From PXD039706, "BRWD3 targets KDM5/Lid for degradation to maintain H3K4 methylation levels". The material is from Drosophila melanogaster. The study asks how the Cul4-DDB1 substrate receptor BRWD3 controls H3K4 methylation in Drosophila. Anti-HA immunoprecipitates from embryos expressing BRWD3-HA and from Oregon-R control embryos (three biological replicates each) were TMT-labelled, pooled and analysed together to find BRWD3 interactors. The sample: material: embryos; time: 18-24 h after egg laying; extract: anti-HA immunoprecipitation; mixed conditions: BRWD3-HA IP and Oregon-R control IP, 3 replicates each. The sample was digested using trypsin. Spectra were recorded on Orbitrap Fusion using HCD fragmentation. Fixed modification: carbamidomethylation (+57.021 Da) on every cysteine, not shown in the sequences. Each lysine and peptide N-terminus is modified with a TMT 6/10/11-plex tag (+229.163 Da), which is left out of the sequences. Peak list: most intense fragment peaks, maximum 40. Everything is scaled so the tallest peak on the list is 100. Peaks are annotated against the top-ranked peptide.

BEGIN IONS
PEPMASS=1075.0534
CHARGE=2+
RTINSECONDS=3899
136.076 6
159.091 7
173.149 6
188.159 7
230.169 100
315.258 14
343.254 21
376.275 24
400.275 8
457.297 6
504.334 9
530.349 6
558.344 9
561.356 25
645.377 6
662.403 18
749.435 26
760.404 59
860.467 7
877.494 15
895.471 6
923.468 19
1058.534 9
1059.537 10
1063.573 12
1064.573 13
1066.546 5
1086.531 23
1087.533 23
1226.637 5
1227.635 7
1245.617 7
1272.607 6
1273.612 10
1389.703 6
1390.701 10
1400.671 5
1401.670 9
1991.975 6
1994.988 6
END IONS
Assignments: 376.275 -> y1, 504.334 -> y2, 561.356 -> y3, 662.403 -> y4, 749.435 -> y5, 877.494 -> y6, 1063.573 -> y7, 1226.637 -> y8, 1389.703 -> y9, 343.254 -> b1, 400.275 -> b2, 457.297 -> b3, 558.344 -> b4, 645.377 -> b5, 760.404 -> b6, 923.468 -> b7, 1086.531 -> b8, 1272.607 -> b9, 1400.671 -> b10, 860.467 -> y6-17, 315.258 -> a1, 530.349 -> a4, 895.471 -> a7, 1058.534 -> a8, 1066.546 -> prec-17^2, 136.076 -> imm. Y, 159.091 -> imm. W, 230.169 -> cleaved tag, 1059.537 -> a8+i, 1064.573 -> y7+i, 1087.533 -> b8+i, 1227.635 -> y8+i
Best candidate: LGGTSDYYWQSTGQK
Posterior probability: 99%
Mods: only the fixed ones
Mass error: +1.4 ppm
Matched intensity: 89%
Cleavages seen: 14 of 14
Precursor neutral mass: 2148.092 Da
Residues the ladder does not order: none